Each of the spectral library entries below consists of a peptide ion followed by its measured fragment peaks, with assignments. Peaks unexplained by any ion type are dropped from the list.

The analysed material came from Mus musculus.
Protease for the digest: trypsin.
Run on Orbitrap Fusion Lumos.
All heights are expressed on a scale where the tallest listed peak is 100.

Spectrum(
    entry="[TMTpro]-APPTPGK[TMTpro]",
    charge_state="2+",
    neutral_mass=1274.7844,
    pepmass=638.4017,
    mz_values=[199.110, 296.161, 305.215, 348.258, 376.253, 450.781, 451.323, 508.342, 605.397, 671.403, 706.447, 803.503, 900.549],
    intensity_values=[6, 7, 34, 31, 86, 31, 10, 10, 100, 8, 21, 20, 74],
    assignment=["internal-PT", "internal-PPT", "intact tag", "a1", "b1", "y6²⁺", "y1", "y2", "y3", "b4", "y4", "y5", "y6"]
)
Posterior probability: 99%

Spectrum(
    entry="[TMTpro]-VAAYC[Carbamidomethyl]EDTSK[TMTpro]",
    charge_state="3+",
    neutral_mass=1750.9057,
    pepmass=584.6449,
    mz_values=[102.056, 136.076, 199.073, 217.084, 290.082, 305.218, 376.289, 404.285, 405.108, 451.322, 475.323, 518.362, 538.356, 546.359, 639.402, 681.432, 709.424, 736.421, 754.431],
    intensity_values=[13, 55, 6, 6, 7, 14, 8, 28, 6, 40, 48, 6, 35, 100, 17, 13, 41, 5, 12],
    assignment=["imm(E)", "imm(Y)", "internal-DT-H2O", "internal-DT", "internal-C[Carbamidomethyl]E", "intact tag", "a1", "b1", "internal-C[Carbamidomethyl]ED", "y1", "b2", "a3", "y2", "b3", "y3", "a4", "b4", "y4-H2O", "y4"]
)
Posterior probability: 99%

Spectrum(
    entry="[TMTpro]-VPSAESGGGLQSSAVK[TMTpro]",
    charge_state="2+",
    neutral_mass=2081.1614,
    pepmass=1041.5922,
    mz_values=[185.093, 238.119, 256.131, 305.216, 376.290, 385.175, 404.285, 451.322, 472.206, 550.391, 588.368, 621.429, 631.412, 659.414, 708.460, 788.451, 795.493, 839.955, 875.490, 905.538, 906.526, 923.555, 932.508, 989.529, 1036.638, 1046.550, 1150.681, 1159.634, 1207.695, 1287.691, 1294.732, 1423.788, 1660.898, 1678.903],
    intensity_values=[2, 2, 2, 36, 54, 6, 100, 35, 2, 14, 6, 12, 2, 5, 13, 8, 19, 2, 3, 2, 4, 9, 2, 3, 3, 8, 5, 5, 6, 4, 6, 2, 2, 12],
    assignment=["internal-PS", "internal-PSA-H2O", "internal-PSA", "intact tag", "a1", "internal-PSAE", "b1", "y1", "internal-PSAES", "y2", "b3", "y3", "a4", "b4", "y4", "b5", "y5", "y15²⁺", "b6", "y6-H2O", "y6-NH3", "y6", "b7", "b8", "y7", "b9", "y9", "b10", "y10", "b11", "y11", "y12", "y15-H2O", "y15"]
)
Posterior probability: 99%

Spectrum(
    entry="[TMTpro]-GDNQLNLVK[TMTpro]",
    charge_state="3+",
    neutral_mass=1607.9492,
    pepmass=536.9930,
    mz_values=[101.071, 305.216, 362.240, 451.322, 477.267, 550.390, 591.309, 663.472, 691.368, 702.342, 719.366, 760.492, 777.519, 832.457, 946.483],
    intensity_values=[13, 32, 31, 100, 45, 50, 37, 6, 23, 12, 90, 7, 10, 9, 12],
    assignment=["imm(Q)", "intact tag", "b1", "y1", "b2", "y2", "b3", "y3", "a4", "b4-NH3", "b4", "y4-NH3", "y4", "b5", "b6"]
)
Posterior probability: 99%

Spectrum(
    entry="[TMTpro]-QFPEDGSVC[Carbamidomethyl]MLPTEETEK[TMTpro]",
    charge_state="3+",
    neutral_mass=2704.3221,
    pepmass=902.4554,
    mz_values=[305.217, 433.275, 451.322, 580.348, 681.416, 806.445, 921.460, 1040.528, 1047.499, 1065.514, 1137.603],
    intensity_values=[25, 40, 56, 100, 24, 23, 19, 22, 34, 34, 46],
    assignment=["intact tag", "b1", "y1", "b2", "y3", "b4", "b5", "y6", "b7-H2O", "b7", "y7"]
)
Posterior probability: 99%

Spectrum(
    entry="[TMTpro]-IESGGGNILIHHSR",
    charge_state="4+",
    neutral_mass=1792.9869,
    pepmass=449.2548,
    mz_values=[102.056, 110.072, 175.120, 262.152, 268.639, 286.118, 305.217, 364.240, 390.305, 399.211, 418.302, 536.274, 547.344, 649.356, 762.445],
    intensity_values=[48, 92, 56, 18, 21, 13, 51, 15, 34, 36, 100, 52, 35, 40, 64],
    assignment=["imm(E)", "imm(H)", "y1", "y2", "y4²⁺", "internal-GGGN", "intact tag", "internal-LIH", "a1", "y3", "b1", "y4", "b2", "y5", "y6"]
)
Posterior probability: 99%